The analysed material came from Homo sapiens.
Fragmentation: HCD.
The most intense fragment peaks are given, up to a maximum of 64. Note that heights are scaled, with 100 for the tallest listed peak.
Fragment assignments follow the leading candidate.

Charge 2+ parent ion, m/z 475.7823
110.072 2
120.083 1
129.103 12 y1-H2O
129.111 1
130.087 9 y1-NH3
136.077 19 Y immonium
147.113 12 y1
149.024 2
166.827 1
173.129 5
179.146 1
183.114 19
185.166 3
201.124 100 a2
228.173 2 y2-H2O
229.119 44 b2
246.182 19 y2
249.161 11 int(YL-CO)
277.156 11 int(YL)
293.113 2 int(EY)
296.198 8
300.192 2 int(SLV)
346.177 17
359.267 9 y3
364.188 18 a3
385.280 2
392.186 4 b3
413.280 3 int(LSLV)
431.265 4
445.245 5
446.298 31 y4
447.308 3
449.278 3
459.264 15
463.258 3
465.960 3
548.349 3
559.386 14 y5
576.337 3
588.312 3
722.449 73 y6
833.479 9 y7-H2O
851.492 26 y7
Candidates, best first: {"VEYLSLVK": "confident, 99%"}
Modifications: none
Elemental formula: C45H75N9O13
Error: +1.7 ppm
Explained intensity: 80%
Species: Homo sapiens